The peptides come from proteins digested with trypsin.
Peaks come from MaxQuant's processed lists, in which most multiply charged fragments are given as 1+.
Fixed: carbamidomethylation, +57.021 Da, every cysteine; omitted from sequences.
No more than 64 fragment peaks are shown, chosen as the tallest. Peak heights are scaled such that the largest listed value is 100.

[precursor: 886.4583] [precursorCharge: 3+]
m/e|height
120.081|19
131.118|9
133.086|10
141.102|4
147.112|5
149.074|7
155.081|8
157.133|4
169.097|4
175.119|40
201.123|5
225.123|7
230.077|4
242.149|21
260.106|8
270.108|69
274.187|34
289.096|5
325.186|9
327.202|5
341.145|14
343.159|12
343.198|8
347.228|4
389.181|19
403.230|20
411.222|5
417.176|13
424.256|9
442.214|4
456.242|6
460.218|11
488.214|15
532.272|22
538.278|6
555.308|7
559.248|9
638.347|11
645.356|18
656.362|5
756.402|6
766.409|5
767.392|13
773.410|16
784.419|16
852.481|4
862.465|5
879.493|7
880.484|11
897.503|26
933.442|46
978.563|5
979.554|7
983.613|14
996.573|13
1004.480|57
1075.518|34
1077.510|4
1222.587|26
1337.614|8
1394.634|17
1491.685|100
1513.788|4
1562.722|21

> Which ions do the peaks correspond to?
y1	175.12
y2	274.19
y3	403.23
y4	532.27
y5	645.36
y6	773.41
y7	933.44
y8	1004.48
y9	1075.52
y10	1222.59
y11	1337.61
y12	1394.63
y13	1491.69
y14	1562.72
b2	242.15
b3	343.20
b7	784.42
b8	897.50
b9	996.57
b2-NH3	225.12
b3-H2O	325.19
b4-H2O	424.26
b7-H2O	766.41
b7-NH3	767.39
b8-H2O	879.49
b8-NH3	880.48
b9-H2O	978.56
int. AP-CO	141.10
int. PG	155.08
int. AP	169.10
int. TV	201.12
int. DN	230.08
int. PGD	270.11
int. CQ	289.10
int. NLV	327.20
int. APGD	341.15
int. LDN	343.16
int. PGDF	417.18
int. LDNL	456.24
int. PGDFA	488.21
int. PGDFAA	559.25
imm. F	120.08

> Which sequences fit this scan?
LQTVLDNLVVAPGDFAACQLEEVR
Certainty: 99%
Could also be: none close

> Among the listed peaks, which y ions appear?
y1, y2, y3, y4, y5, y6, y7, y8, y9, y10, y11, y12, y13 and y14.

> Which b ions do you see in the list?
b2, b3, b7, b8 and b9.

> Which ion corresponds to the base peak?
m/z 1491.685, ion y13, the last 13 residues (PGDFAACQLEEVR), charge 1+.

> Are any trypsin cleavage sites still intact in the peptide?
It has none.